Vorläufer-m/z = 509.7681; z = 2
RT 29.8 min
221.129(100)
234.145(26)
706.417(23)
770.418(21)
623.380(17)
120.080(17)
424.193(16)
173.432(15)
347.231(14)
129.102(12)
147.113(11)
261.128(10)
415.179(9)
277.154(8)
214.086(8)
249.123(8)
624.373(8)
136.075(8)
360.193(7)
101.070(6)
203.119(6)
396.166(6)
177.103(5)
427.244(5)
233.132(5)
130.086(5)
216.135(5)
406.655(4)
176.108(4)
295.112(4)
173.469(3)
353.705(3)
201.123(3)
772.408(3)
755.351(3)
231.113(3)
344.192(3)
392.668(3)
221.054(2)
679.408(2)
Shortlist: {"TFM[Oxidation]LYLSK": "high, 99%"}
Modifications: oxidation on M3 | Formula: C48H75N9O13S | Monoisotopic mass: 1017.5205 Da | Taxon: Fusobacterium nucleatum | Observed mass: 1017.522 Da | Order taken from the database: T1-F2, L4-Y5
Fragment matches:
221.129(100) = a2
234.145(26) = y2
706.417(23) = y6-CH4SO
770.418(21) = y6
623.380(17) = y5
120.080(17) = immonium F
424.193(16) = int. M[Oxidation]LY
173.432(15) = unassigned
347.231(14) = y3
129.102(12) = y1-H2O
147.113(11) = y1
261.128(10) = int. M[Oxidation]L
415.179(9) = unassigned
277.154(8) = int. LY
214.086(8) = unassigned
249.123(8) = b2
624.373(8) = unassigned
136.075(8) = immonium Y
360.193(7) = unassigned
101.070(6) = unassigned
203.119(6) = unassigned
396.166(6) = b3
177.103(5) = unassigned
427.244(5) = unassigned
233.132(5) = int. M[Oxidation]L-CO
130.086(5) = y1-NH3
216.135(5) = y2-H2O
406.655(4) = unassigned
176.108(4) = unassigned
295.112(4) = int. FM[Oxidation]
173.469(3) = unassigned
353.705(3) = unassigned
201.123(3) = int. LS
772.408(3) = unassigned
755.351(3) = unassigned
231.113(3) = b2-H2O
344.192(3) = unassigned
392.668(3) = unassigned
221.054(2) = unassigned
679.408(2) = unassigned

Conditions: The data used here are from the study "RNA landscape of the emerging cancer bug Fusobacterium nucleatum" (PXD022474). The origin of the sample is Fusobacterium nucleatum subsp. nucleatum ATCC 23726. The study maps the RNA landscape of Fusobacterium nucleatum and tests the regulatory sRNA FoxI by proteomics. Total protein or outer membrane fractions were analysed from bacteria carrying an empty vector, a FoxI overexpression plasmid, or a plasmid expressing the mutant FoxI-3C, with a gel region of interest analysed. Experimental condition: strain: ATCC 23726. The peptides come from proteins digested with trypsin. Run on Orbitrap Fusion, fragmented with HCD.